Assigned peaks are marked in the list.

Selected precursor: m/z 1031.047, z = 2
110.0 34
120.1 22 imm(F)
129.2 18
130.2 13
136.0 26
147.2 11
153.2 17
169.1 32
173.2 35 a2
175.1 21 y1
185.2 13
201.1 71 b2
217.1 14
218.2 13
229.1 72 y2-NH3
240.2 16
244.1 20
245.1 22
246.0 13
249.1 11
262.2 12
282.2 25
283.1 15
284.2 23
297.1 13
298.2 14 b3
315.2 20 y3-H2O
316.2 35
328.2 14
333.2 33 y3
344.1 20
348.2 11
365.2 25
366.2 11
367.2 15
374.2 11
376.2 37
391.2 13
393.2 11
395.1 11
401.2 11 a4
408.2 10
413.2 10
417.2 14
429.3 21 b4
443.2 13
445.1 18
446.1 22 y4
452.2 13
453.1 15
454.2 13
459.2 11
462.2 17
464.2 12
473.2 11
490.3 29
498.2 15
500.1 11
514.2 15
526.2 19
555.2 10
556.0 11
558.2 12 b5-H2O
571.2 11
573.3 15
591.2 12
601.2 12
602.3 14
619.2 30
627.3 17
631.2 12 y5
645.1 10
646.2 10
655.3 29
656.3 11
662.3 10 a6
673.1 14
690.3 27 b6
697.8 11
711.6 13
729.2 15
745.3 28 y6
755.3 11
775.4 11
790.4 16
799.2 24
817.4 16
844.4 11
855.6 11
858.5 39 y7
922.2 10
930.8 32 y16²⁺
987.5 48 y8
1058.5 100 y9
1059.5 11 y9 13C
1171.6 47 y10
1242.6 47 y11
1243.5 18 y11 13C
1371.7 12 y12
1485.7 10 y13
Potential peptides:
#1 TVPMFNEALAELNK[Carbamidomethyl]ISAR (confidence 90%)
PTMs: carbamidomethylation on K14 | Formula: C90H149N25O28S | Explained intensity: 40% | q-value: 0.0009 | Precursor neutral mass: 2060.079 Da

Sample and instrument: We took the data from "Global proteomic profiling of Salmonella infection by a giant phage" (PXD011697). The sample derives from Salmonella phage SPN3US. Sample conditions: material: cells; medium: M9CA medium with glucose. Digestion was done with trypsin. The instrument was Orbitrap Fusion Lumos. The fragment scans are low resolution (about ±0.5 m/z).